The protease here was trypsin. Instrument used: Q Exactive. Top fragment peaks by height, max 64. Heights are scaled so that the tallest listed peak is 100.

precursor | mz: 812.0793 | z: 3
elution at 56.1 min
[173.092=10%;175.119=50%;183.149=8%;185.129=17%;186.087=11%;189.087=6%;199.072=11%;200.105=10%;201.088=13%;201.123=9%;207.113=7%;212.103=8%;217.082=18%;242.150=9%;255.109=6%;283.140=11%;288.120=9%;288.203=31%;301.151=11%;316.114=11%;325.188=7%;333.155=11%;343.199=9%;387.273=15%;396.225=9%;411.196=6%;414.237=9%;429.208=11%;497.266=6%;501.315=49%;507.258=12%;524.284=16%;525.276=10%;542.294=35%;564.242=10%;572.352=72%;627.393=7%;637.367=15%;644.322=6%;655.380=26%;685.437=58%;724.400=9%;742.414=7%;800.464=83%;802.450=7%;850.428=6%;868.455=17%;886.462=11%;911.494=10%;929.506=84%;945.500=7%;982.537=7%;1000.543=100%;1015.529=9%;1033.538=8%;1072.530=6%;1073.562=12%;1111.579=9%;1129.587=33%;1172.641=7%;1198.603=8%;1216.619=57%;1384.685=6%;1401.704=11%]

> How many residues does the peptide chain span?
24 residues in total.

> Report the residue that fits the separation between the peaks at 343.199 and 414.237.
That is a gap of 71.038, so it matches alanine (A) (residue mass 71.037).

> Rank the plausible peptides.
IAGTAQISGSFGQSEAEDLANVLR (prob. 0.99)

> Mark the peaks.
- y1, 175.119
- y2, 288.203
- y3, 387.273
- y4, 501.315
- y5, 572.352
- y6, 685.437
- y7, 800.464
- y8, 929.506
- y9, 1000.543
- y10, 1129.587
- y11, 1216.619
- y13, 1401.704
- b2, 185.129
- b3, 242.150
- b4, 343.199
- b5, 414.237
- b6, 542.294
- b7, 655.380
- b8, 742.414
- b10, 886.462
- b11, 1033.538
- y8-18, 911.494
- y9-18, 982.537
- y10-18, 1111.579
- y11-18, 1198.603
- y13-17, 1384.685
- b4-18, 325.188
- b5-18, 396.225
- b6-18, 524.284
- b7-18, 637.367
- b8-18, 724.400
- b10-18, 868.455
- b11-18, 1015.529
- int(TA), 173.092
- int(GQ), 186.087
- int(SE-28), 189.087
- int(SE-18), 199.072
- int(AQ), 200.105
- int(EA), 201.088
- int(IS), 201.123
- int(SE), 217.082
- int(TAQ-18), 283.140
- int(SEA), 288.120
- int(TAQ), 301.151
- int(AED), 316.114
- int(FGQ), 333.155

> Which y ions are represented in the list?
y1, y2, y3, y4, y5, y6, y7, y8, y9, y10, y11 and y13.

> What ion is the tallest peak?
At m/z 1000.543: y9, corresponding to the last 9 residues (AEDLANVLR), charge 1+.